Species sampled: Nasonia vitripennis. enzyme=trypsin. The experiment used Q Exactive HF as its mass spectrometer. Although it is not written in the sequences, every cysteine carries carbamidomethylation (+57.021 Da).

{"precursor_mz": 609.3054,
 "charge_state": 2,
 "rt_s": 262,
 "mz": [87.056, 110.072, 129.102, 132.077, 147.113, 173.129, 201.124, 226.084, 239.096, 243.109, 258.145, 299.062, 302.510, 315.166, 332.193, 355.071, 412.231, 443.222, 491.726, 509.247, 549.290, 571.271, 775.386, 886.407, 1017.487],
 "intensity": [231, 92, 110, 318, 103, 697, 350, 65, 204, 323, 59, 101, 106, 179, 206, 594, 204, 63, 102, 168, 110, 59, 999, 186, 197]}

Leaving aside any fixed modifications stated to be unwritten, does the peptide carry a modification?
Modifications to report: none.

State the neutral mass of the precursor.
Subtract 1.00728 from the m/z and multiply the result by 2: 1216.596 Da.

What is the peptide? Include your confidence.
1) SLNQPEHHQK (confidence 0.99)

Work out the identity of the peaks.
y1 147.11, y3 412.23, y4 549.29, y6 775.39, y8 1017.49, y8++ 509.25, b2 201.12, b3 315.17, b4 443.22, y1-H2O 129.10, y2-NH3 258.15, a2 173.13, internal NQ 243.11, imm(N) 87.06, imm(H) 110.07

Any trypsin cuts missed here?
No site was missed.